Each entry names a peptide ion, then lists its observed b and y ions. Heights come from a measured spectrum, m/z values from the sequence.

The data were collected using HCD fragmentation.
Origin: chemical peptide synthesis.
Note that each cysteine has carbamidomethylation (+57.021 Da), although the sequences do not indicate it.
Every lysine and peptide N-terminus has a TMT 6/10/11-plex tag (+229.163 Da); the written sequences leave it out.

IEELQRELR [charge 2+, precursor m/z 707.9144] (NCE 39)
[
m/z=175.119 | I=0.83 | ann=y1
m/z=288.203 | I=1.00 | ann=y2
m/z=343.254 | I=0.70 | ann=b1
m/z=407.748 | I=0.06 | ann=y6 2+
m/z=417.246 | I=0.19 | ann=y3
m/z=472.297 | I=0.42 | ann=b2
m/z=499.795 | I=0.21 | ann=b6 2+
m/z=564.317 | I=0.16 | ann=b7 2+
m/z=601.339 | I=0.53 | ann=b3
m/z=620.859 | I=0.19 | ann=b8 2+
m/z=714.424 | I=0.37 | ann=b4
m/z=814.489 | I=0.16 | ann=y6
m/z=842.482 | I=0.24 | ann=b5
m/z=943.532 | I=0.12 | ann=y7
m/z=998.583 | I=0.11 | ann=b6
m/z=1072.575 | I=0.10 | ann=y8
m/z=1127.626 | I=0.19 | ann=b7
m/z=1240.710 | I=0.23 | ann=b8
]

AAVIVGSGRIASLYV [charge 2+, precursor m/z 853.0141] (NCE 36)
[
m/z=281.150 | I=0.18 | ann=y2
m/z=301.207 | I=0.62 | ann=b1
m/z=372.244 | I=0.81 | ann=b2
m/z=471.313 | I=1.00 | ann=b3
m/z=520.824 | I=0.25 | ann=b9 2+
m/z=577.366 | I=0.03 | ann=b10 2+
m/z=584.397 | I=0.61 | ann=b4
m/z=612.885 | I=0.07 | ann=b11 2+
m/z=656.401 | I=0.25 | ann=b12 2+
m/z=683.465 | I=0.40 | ann=b5
m/z=712.943 | I=0.32 | ann=b13 2+
m/z=740.487 | I=0.14 | ann=b6
m/z=794.475 | I=0.39 | ann=b14 2+
m/z=821.488 | I=0.09 | ann=y7
m/z=827.519 | I=0.06 | ann=b7
m/z=878.509 | I=0.04 | ann=y8
m/z=884.540 | I=0.04 | ann=b8
m/z=965.541 | I=0.06 | ann=y9
m/z=1022.563 | I=0.42 | ann=y10
m/z=1121.631 | I=0.42 | ann=y11
m/z=1234.715 | I=0.44 | ann=y12
m/z=1333.784 | I=0.23 | ann=y13
m/z=1404.821 | I=0.25 | ann=y14
m/z=1424.879 | I=0.02 | ann=b13
]

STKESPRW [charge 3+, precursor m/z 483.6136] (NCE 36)
[
m/z=205.097 | I=0.08 | ann=y1
m/z=317.202 | I=0.08 | ann=b1
m/z=388.258 | I=0.22 | ann=b3 2+
m/z=418.250 | I=0.05 | ann=b2
m/z=452.779 | I=0.77 | ann=b4 2+
m/z=458.251 | I=0.10 | ann=y3
m/z=496.295 | I=1.00 | ann=b5 2+
m/z=516.295 | I=0.06 | ann=y6 2+
m/z=545.283 | I=0.32 | ann=y4
m/z=566.819 | I=0.15 | ann=y7 2+
m/z=674.326 | I=0.06 | ann=y5
]

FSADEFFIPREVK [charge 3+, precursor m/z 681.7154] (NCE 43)
[
m/z=376.276 | I=0.65 | ann=y1
m/z=377.239 | I=0.38 | ann=b1
m/z=429.274 | I=0.33 | ann=y5 2+
m/z=464.271 | I=0.25 | ann=b2
m/z=475.344 | I=0.37 | ann=y2
m/z=485.816 | I=0.10 | ann=y6 2+
m/z=535.308 | I=0.15 | ann=b3
m/z=559.350 | I=0.05 | ann=y7 2+
m/z=604.387 | I=0.35 | ann=y3
m/z=632.884 | I=0.22 | ann=y8 2+
m/z=650.335 | I=0.94 | ann=b4
m/z=697.406 | I=0.31 | ann=y9 2+
m/z=720.380 | I=0.03 | ann=b10 2+
m/z=754.919 | I=0.03 | ann=y10 2+
m/z=760.488 | I=0.02 | ann=y4
m/z=779.377 | I=1.00 | ann=b5
m/z=784.901 | I=0.04 | ann=b11 2+
m/z=790.438 | I=0.04 | ann=y11 2+
m/z=833.954 | I=0.14 | ann=y12 2+
m/z=857.541 | I=0.22 | ann=y5
m/z=926.446 | I=0.63 | ann=b6
m/z=970.625 | I=0.05 | ann=y6
m/z=1073.514 | I=0.25 | ann=b7
m/z=1117.693 | I=0.05 | ann=y7
m/z=1186.598 | I=0.05 | ann=b8
m/z=1264.761 | I=0.04 | ann=y8
m/z=1508.831 | I=0.02 | ann=y10
]

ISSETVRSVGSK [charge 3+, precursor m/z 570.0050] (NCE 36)
[
m/z=310.202 | I=0.01 | ann=y4 2+
m/z=343.254 | I=0.31 | ann=b1
m/z=376.276 | I=0.27 | ann=y1
m/z=430.286 | I=0.11 | ann=b2
m/z=431.769 | I=0.06 | ann=y6 2+
m/z=463.308 | I=0.20 | ann=y2
m/z=481.303 | I=0.09 | ann=y7 2+
m/z=501.793 | I=0.40 | ann=b7 2+
m/z=517.318 | I=0.11 | ann=b3
m/z=520.329 | I=1.00 | ann=y3
m/z=531.827 | I=0.65 | ann=y8 2+
m/z=545.309 | I=0.11 | ann=b8 2+
m/z=594.843 | I=0.02 | ann=b9 2+
m/z=596.348 | I=0.05 | ann=y9 2+
m/z=619.398 | I=0.32 | ann=y4
m/z=623.354 | I=0.03 | ann=b10 2+
m/z=639.864 | I=0.11 | ann=y10 2+
m/z=646.361 | I=0.52 | ann=b4
m/z=666.870 | I=0.06 | ann=b11 2+
m/z=683.380 | I=0.87 | ann=y11 2+
m/z=706.430 | I=0.66 | ann=y5
m/z=747.409 | I=0.54 | ann=b5
m/z=846.477 | I=0.23 | ann=b6
m/z=862.531 | I=0.02 | ann=y6
m/z=1002.578 | I=0.02 | ann=b7
m/z=1365.754 | I=0.02 | ann=y11
]